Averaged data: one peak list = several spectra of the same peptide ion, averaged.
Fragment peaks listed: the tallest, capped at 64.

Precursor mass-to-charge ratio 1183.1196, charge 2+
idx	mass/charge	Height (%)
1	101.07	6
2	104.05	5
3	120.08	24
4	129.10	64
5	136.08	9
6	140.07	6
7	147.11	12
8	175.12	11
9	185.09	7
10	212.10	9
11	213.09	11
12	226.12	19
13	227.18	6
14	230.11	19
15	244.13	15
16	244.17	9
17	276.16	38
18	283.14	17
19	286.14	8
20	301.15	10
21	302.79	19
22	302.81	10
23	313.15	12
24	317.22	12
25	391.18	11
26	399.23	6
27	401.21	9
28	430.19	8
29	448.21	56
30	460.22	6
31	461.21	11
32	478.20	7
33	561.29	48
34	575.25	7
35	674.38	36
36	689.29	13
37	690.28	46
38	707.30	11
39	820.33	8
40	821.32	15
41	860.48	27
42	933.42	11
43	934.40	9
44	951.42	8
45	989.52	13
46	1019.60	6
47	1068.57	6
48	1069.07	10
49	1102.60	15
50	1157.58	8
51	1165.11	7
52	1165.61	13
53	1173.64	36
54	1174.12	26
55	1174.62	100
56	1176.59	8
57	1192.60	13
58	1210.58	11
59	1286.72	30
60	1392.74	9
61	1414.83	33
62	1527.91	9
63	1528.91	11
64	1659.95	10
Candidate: QTTFNDMIKIALESVLLGDKE
ID confidence: 99%
Elemental formula: C104H173N25O35S
Matched intensity: 75%
Cleavages seen: 14 of 20
Protein's organism: Escherichia coli
Residues the ladder does not order: Q1-T2, T3-D6, S14-V15, K20-E21
Peak identities:
ion	m/z
prec-NH3++	1174.62
y(4)	448.21
y(5)	561.29
b(6)-NH3	690.28
y(2)	276.16
y(6)	674.38
y(11)	1173.64
y(13)	1414.83
y(12)	1286.72
y(8)	860.48
prec-H2O++	1174.12
imm(F)	120.08
b(2)	230.11
y(10)	1102.60
b(7)-NH3	821.32
int DK	244.13
y(9)	989.52
b(6)-H2O	689.29
b(10)	1192.60
b(3)-H2O	313.15
b(6)	707.30
b(8)-H2O	933.42
b(4)-NH3	461.21
y(3)	391.18
y(14) isotope	1528.91
b(2)-NH3	213.09
y(19)++ isotope	1069.07
int GDK	301.15
b(8)-NH3	934.40
b(2)-H2O	212.10
y(14)	1527.91
int ALES	401.21
y(4)-H2O	430.19
b(8)	951.42
int LGD	286.14
b(7)-H2O	820.33
int TFND	478.20
b(5)-NH3	575.25
b(4)-H2O	460.22
a(1)	101.07
int LL	227.18
int LLGD	399.23
y(19)++	1068.57
imm(M)	104.05

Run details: The material is from Escherichia coli. Dissociation method: HCD.